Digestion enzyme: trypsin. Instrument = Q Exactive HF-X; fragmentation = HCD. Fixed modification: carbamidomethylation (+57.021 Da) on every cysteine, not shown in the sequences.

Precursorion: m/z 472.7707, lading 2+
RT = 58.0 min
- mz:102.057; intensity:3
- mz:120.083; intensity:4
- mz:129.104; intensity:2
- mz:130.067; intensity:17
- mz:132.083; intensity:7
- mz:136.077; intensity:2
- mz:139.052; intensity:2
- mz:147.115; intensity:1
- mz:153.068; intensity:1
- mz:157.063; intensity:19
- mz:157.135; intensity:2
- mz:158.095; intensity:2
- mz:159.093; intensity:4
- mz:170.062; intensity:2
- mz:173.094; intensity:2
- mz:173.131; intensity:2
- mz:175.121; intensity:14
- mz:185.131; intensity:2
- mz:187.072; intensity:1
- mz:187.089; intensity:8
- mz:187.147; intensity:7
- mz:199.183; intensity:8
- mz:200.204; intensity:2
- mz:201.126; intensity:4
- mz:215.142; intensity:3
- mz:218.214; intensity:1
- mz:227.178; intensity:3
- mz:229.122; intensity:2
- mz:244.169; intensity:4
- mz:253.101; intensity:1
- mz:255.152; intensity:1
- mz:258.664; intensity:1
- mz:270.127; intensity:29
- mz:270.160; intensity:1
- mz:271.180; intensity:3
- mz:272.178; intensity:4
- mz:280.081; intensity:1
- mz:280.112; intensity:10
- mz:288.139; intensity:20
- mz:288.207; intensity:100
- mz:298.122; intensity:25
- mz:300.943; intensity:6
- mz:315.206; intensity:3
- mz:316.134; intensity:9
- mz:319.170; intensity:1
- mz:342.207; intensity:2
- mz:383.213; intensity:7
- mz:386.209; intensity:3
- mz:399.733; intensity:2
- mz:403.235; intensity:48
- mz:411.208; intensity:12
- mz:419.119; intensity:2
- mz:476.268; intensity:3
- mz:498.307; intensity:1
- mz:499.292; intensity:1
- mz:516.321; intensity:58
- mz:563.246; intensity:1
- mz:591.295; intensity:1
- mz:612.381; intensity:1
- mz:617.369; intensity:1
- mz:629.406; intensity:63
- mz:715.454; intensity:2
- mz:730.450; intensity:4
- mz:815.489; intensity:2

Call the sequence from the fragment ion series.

Precursor m/z 472.7707 at 2+ works out to 943.527 Da neutral mass.

The y-ion series, read from the C-terminus, with a start of 19.018 (water plus a proton):
y1 175.121: +156.103 = R
y2 288.207: +113.086 = L/I
y3 403.235: +115.028 = D
y4 516.321: +113.086 = L/I
y5 629.406: +113.085 = L/I
y6 815.489: +186.083 = W
Subtract the last y ion from the whole peptide (MH+): 129.05 = E

The peptide assignment is EWLLDLR, for which the calculated mass is 943.513 Da. The steps do not tell L from I, so the letters chosen there are not shown by the ladders.

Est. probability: 99%
Ion assignments: 175.121 [y1+]; 288.207 [y2+]; 403.235 [y3+]; 516.321 [y4+]; 258.664 [y4++]; 629.406 [y5+]; 315.206 [y5++]; 815.489 [y6+]; 316.134 [b2+]; 158.095 [y1-NH3+]; 271.180 [y2-NH3+]; 386.209 [y3-NH3+]; 498.307 [y4-H2O+]; 499.292 [y4-NH3+]; 612.381 [y5-NH3+]; 399.733 [y6-NH3++]; 298.122 [b2-H2O+]; 411.208 [b3-H2O+]; 102.057 [a1+]; 288.139 [a2+]; 199.183 [internal LL-CO]; 201.126 [internal LD-CO]; 227.178 [internal LL]; 229.122 [internal LD]; 342.207 [internal LLD]; 159.093 [immonium W]